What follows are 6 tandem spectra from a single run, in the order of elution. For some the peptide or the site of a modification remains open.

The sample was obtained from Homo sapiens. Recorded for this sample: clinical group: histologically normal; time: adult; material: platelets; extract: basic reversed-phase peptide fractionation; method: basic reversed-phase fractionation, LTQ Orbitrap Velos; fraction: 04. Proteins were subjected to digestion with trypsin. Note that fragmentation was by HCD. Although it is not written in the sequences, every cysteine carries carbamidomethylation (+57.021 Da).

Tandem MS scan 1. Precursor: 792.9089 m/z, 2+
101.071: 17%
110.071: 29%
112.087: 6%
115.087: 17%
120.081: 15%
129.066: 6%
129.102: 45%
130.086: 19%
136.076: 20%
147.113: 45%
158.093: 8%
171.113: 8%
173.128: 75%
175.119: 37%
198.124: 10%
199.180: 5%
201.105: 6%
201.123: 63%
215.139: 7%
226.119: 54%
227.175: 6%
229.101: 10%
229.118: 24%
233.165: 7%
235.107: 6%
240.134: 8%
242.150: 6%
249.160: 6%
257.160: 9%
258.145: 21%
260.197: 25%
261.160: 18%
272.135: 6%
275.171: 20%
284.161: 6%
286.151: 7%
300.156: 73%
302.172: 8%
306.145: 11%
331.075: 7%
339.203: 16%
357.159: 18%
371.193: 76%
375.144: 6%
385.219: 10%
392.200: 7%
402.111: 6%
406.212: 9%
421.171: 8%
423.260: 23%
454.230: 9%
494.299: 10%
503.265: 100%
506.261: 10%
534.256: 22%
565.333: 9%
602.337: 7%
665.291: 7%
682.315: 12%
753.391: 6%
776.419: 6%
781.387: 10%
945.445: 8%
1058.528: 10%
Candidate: SLTPQLN(deam)NNVPMQK
Confidence: 35%
Competing matches: SLTPQLNNN(deam)VPMQK [30%]; SLTPQLNN(deam)NVPMQK [30%]
The doubt is over which residue is modified.
Source protein: Cas scaffolding protein family member 4 (CASS4, Q9NQ75)
Taxon: Homo sapiens
Ion assignments, taking the likeliest candidate: y1 at 147.113, y2 at 275.171, y3 at 406.212, y4 at 503.265, y5 at 602.337, y8 at 945.445, y9 at 1058.528, b2 at 201.123, b3 at 302.172, y1-H2O at 129.102, y1-NH3 at 130.086, y2-H2O at 257.160, y2-NH3 at 258.145, b3-H2O at 284.161, a2 at 173.128, internal-PQL at 339.203, internal-PMQ at 357.159, internal-PQLN(deam) at 454.230, internal-PQLN(deam)NN at 682.315, imm(Q) at 101.071

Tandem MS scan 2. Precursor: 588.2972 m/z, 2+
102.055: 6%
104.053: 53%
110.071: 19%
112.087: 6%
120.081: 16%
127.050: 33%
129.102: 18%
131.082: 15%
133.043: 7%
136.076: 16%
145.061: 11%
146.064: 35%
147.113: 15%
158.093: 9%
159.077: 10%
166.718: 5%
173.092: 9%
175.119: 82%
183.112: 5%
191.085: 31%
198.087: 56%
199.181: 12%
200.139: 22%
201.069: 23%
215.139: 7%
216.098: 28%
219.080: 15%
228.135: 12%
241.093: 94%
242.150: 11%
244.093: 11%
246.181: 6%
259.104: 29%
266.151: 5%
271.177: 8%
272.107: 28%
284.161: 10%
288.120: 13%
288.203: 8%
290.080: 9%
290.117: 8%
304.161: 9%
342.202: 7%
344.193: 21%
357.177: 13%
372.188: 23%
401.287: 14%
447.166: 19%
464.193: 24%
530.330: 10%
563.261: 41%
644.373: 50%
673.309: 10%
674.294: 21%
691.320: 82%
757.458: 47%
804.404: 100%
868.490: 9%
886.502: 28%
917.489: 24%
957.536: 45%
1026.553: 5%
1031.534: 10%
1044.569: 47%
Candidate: (carb)-TNLLQVCER
Confidence: 99%
Molecular formula: C47H82N16O17S
Monoisotopic mass: 1174.5765 Da
Backbone bonds with an ion: 8 of 8
Source protein: Vinculin (VCL, P18206)
Taxon: Homo sapiens
Residues whose order the peaks leave open: none
Ion assignments: y1 at 175.119, y2 at 304.161, y3 at 464.193, y4 at 563.261, y5 at 691.320, y6 at 804.404, y7 at 917.489, y8 at 1031.534, b1 at 145.061, b2 at 259.104, b3 at 372.188, y1-NH3 at 158.093, y3-NH3 at 447.166, y5-H2O at 673.309, y5-NH3 at 674.294, b2-H2O at 241.093, a3 at 344.193, internal-NL-CO at 200.139, internal-NL at 228.135, internal-LQ at 242.150, internal-CE at 290.080, imm(E) at 102.055, imm(R-NH3) at 112.087, imm(C(cam)) at 133.043

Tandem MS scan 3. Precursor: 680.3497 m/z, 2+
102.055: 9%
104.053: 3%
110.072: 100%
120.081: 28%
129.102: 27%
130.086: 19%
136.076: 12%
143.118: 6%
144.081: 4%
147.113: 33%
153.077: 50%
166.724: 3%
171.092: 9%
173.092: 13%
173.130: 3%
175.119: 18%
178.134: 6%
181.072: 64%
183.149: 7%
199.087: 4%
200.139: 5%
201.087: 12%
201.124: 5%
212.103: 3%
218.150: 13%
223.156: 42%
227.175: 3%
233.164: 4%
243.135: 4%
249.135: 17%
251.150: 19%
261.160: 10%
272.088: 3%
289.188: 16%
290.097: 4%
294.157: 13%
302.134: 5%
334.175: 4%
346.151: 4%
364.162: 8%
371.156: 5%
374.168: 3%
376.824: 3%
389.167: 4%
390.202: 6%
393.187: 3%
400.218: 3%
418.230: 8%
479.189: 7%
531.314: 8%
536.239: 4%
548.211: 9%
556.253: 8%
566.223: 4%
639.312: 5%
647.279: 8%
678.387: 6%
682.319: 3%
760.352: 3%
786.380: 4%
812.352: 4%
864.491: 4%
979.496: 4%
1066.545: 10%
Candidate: (carb)-HISDSVFLEAAK
Confidence: 99%
Molecular formula: C60H94N16O20
Monoisotopic mass: 1358.6830 Da
Backbone bonds with an ion: 9 of 11
Source protein: NAD-dependent malic enzyme, mitochondrial (ME2, P23368)
Taxon: Homo sapiens
Residues whose order the peaks leave open: S3-D4, S5-V6
Ion assignments: y1 at 147.113, y2 at 218.150, y3 at 289.188, y4 at 418.230, y5 at 531.314, y6 at 678.387, y8 at 864.491, y10 at 1066.545, b1 at 181.072, b2 at 294.157, b6 at 682.319, y1-H2O at 129.102, y1-NH3 at 130.086, y2-H2O at 200.139, y2-NH3 at 201.124, y4-H2O at 400.218, a1 at 153.077, internal-EA-CO at 173.092, internal-EA at 201.087, internal-FL-CO at 233.164, internal-LE at 243.135, internal-FL at 261.160, internal-SDS-H2O at 272.088, internal-SDS at 290.097, internal-DSV at 302.134, internal-SVF at 334.175, internal-SDSV at 389.167, internal-FLE at 390.202, imm(E) at 102.055, imm(H) at 110.072, imm(F) at 120.081

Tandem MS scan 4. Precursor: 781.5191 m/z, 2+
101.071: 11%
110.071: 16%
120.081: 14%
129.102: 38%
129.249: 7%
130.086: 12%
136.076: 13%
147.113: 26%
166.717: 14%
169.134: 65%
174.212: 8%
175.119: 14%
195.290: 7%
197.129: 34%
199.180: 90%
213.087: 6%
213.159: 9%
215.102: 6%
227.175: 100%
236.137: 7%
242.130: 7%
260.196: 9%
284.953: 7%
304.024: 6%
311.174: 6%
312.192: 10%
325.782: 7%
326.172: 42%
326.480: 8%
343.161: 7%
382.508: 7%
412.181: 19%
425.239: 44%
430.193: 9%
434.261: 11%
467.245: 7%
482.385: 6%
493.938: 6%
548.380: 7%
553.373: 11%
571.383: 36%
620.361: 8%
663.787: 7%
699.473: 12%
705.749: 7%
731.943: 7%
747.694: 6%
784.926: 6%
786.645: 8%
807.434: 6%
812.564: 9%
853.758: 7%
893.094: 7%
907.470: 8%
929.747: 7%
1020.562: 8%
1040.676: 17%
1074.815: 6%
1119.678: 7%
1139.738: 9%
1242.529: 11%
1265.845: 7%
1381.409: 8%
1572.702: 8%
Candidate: ILVPVEVIKPITLK
Confidence: 99%
Molecular formula: C76H136N16O18
Monoisotopic mass: 1561.0219 Da
Backbone bonds with an ion: 8 of 13
Source protein: Plexin-A4 (PLXNA4, Q9HCM2)
Taxon: Homo sapiens
Residues whose order the peaks leave open: V3-P4, E6-V7, P10-T12
Ion assignments: y1 at 147.113, y2 at 260.196, y5 at 571.383, y6 at 699.473, y7 at 812.564, y9 at 1040.676, y10 at 1139.738, b2 at 227.175, y1-H2O at 129.102, y1-NH3 at 130.086, y5-H2O at 553.373, a2 at 199.180, internal-PIT at 312.192, internal-PVE at 326.172, internal-VPVE at 425.239

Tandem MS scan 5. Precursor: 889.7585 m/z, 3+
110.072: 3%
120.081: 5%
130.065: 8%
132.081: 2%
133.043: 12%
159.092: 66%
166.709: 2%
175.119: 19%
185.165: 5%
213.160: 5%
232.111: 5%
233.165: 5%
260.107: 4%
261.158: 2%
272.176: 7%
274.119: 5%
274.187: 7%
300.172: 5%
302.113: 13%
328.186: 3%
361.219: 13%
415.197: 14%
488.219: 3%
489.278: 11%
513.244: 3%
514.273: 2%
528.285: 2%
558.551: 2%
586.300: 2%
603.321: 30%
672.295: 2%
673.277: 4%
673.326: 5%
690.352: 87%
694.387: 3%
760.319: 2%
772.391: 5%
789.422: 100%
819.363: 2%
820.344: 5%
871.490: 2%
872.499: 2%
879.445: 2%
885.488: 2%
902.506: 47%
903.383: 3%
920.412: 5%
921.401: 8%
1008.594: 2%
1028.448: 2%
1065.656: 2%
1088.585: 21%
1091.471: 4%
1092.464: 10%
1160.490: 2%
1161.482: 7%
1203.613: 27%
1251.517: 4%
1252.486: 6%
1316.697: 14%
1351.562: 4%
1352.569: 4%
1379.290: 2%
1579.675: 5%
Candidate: IFN(deam)HCFTGNCVIDWLVSNQSVR
Confidence: 98%
Molecular formula: C117H175N33O35S2
Monoisotopic mass: 2666.2370 Da
Backbone bonds with an ion: 18 of 21
Source protein: Pleckstrin (PLEK, P08567)
Taxon: Homo sapiens
Residues whose order the peaks leave open: I1-F2, N3-H4, G8-N9
Ion assignments: y1 at 175.119, y2 at 274.187, y3 at 361.219, y4 at 489.278, y5 at 603.321, y6 at 690.352, y7 at 789.422, y8 at 902.506, y9 at 1088.585, y10 at 1203.613, y11 at 1316.697, b2 at 261.158, b4 at 513.244, b5 at 673.277, b6 at 820.344, b7 at 921.401, b9 at 1092.464, b10 at 1252.486, b11 at 1351.562, b13 at 1579.675, y5-NH3 at 586.300, y6-NH3 at 673.326, y7-NH3 at 772.391, b7-H2O at 903.383, a2 at 233.165, internal-VI-CO at 185.165, internal-VI at 213.160, internal-CV-CO at 232.111, internal-CV at 260.107, internal-WL-CO at 272.176, internal-DW-CO at 274.119, internal-WL at 300.172, internal-DW at 302.113, internal-VID at 328.186, internal-IDW at 415.197, internal-CVID at 488.219, internal-IDWL at 528.285, imm(H) at 110.072, imm(F) at 120.081, imm(C(cam)) at 133.043, imm(W) at 159.092, b11 isotope at 1352.569

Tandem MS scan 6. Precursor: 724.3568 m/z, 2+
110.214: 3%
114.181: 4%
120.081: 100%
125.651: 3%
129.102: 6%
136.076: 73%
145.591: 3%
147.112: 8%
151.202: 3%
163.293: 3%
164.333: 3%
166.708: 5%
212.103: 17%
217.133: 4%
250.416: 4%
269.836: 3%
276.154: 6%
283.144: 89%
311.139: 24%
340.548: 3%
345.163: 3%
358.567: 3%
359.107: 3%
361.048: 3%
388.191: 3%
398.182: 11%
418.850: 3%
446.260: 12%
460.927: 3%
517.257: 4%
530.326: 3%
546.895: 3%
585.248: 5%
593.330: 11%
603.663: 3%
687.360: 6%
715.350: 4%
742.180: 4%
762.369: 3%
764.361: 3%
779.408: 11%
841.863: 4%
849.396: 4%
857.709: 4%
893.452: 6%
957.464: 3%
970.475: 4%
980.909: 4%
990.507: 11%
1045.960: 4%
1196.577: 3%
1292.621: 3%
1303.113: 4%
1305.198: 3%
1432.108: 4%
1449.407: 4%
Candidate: FYFPNWFGLEK
Confidence: 99%
Molecular formula: C75H94N14O16
Monoisotopic mass: 1446.6972 Da
Backbone bonds with an ion: 8 of 10
Source protein: Tyrosine-protein kinase JAK3 (JAK3, P52333)
Taxon: Homo sapiens
Residues whose order the peaks leave open: F1-Y2, G8-L9
Ion assignments: y1 at 147.112, y2 at 276.154, y4 at 446.260, y5 at 593.330, y6 at 779.408, y7 at 893.452, y8 at 990.507, b2 at 311.139, y1-H2O at 129.102, a2 at 283.144, precursor-H2O²⁺ at 715.350, internal-PN at 212.103, internal-PNW at 398.182, imm(F) at 120.081, imm(Y) at 136.076